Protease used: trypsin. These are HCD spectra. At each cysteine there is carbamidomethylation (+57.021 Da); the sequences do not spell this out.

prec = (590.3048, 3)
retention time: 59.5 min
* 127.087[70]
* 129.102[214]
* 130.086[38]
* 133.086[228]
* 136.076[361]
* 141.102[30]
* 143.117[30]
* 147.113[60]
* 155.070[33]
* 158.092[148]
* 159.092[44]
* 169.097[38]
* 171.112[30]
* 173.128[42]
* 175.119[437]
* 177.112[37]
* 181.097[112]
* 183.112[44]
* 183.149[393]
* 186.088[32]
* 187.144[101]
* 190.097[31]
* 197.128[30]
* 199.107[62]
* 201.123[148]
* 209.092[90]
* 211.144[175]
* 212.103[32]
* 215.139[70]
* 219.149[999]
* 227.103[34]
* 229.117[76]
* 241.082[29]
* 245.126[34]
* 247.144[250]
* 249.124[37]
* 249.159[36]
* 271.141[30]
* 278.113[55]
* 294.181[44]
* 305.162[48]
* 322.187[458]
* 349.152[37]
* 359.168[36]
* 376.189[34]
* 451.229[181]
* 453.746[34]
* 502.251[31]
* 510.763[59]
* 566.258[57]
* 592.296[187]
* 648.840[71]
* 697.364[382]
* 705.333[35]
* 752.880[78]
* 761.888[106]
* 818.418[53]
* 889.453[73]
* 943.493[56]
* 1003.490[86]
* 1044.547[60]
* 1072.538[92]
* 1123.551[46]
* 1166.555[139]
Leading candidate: FVEPIYNAIRDEFR
How sure: very strong, 99%
Elemental formula: C82H121N21O23
Calculated monoisotopic mass: 1767.8944 Da
Matched intensity: 75%
Backbone bonds with an ion: 10 of 13
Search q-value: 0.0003
Peak annotations: [(175.119, "y1"), (322.187, "y2"), (451.229, "y3"), (566.258, "y4"), (453.746, "y7++"), (510.763, "y8++"), (592.296, "y9++"), (648.840, "y10++"), (697.364, "y11++"), (761.888, "y12++"), (247.144, "b2"), (376.189, "b3"), (158.092, "y1-NH3"), (305.162, "y2-NH3"), (705.333, "y5-NH3"), (818.418, "y6-NH3"), (889.453, "y7-NH3"), (1003.490, "y8-NH3"), (502.251, "y8-NH3++"), (1166.555, "y9-NH3"), (752.880, "y12-H2O++"), (219.149, "a2"), (183.149, "int PI-CO"), (186.088, "int NA"), (199.107, "int EP-CO"), (201.123, "int VE-CO"), (209.092, "int EP-H2O"), (211.144, "int PI"), (227.103, "int EP"), (229.117, "int VE"), (278.113, "int YN"), (349.152, "int YNA"), (136.076, "Imm-Y")]